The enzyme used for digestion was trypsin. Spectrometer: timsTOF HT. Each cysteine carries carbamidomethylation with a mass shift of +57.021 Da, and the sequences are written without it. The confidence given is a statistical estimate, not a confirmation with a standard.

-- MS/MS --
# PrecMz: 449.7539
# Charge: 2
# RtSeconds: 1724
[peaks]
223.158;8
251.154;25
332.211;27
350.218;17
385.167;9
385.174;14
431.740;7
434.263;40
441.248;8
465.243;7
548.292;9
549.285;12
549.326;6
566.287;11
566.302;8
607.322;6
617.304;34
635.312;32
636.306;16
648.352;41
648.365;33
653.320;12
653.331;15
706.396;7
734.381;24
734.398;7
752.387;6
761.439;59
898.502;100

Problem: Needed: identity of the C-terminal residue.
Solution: K, that is, lysine.

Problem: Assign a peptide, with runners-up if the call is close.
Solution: HLVDTSVK (confident, 99%)

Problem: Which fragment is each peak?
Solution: y4 (434.263); y5 (549.285); y6 (648.352); y7 (761.439); b2 (251.154); b3 (350.218); b4 (465.243); b5 (566.287); b6 (653.320); b7 (752.387); b3-H2O (332.211); b5-H2O (548.292); b6-H2O (635.312); b7-H2O (734.381); a2 (223.158)

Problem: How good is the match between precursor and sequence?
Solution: Referenced to the computed m/z of 449.7533, the error is +1.4 ppm.

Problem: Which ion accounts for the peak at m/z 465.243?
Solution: The peak at m/z 465.243 is the ion b4, which here means the first 4 residues (HLVD), charge 1+.